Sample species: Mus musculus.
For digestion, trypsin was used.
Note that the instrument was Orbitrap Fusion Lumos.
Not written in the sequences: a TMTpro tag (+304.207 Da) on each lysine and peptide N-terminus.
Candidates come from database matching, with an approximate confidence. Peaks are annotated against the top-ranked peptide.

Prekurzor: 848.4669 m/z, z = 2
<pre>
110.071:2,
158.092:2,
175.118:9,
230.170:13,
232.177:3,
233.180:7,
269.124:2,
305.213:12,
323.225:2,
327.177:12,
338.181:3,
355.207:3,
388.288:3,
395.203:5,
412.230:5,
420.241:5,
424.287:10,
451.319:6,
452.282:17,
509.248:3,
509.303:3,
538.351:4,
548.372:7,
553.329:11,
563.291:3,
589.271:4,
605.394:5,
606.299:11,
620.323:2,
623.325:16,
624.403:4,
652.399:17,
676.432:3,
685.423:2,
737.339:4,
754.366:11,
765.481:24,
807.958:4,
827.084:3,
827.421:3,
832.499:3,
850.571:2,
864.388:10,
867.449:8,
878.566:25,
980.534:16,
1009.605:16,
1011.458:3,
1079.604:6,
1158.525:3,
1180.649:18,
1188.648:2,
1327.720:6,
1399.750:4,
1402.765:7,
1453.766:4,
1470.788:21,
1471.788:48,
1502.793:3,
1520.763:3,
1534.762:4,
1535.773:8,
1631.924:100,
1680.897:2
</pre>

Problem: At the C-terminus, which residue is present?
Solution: Arginine [R].

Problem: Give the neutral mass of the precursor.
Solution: 1694.919 Da, from (m/z − 1.00728) × 2.

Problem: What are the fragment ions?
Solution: y(1)-17 = 158.092 | y(1) = 175.118 | int(PNG) = 269.124 | whole tag = 305.213 | y(3)-64 = 355.207 | y(4)-64 = 412.230 | a(1) = 424.287 | b(1) = 452.282 | b(2) = 553.329 | y(6)-64 = 623.325 | a(3) = 624.403 | b(3) = 652.399 | y(7)-64 = 754.366 | b(4) = 765.481 | a(5) = 850.571 | y(8)-64 = 867.449 | b(5) = 878.566 | y(9)-64 = 980.534 | b(6) = 1009.605 | y(10)-64 = 1079.604 | y(11)-64 = 1180.649

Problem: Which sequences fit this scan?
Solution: FTVLLMPNGPM[+15.9949]R (very likely)

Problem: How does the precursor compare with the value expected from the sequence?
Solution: The error is +1.2 ppm, given a calculated m/z of 848.4659.

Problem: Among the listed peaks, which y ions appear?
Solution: y1.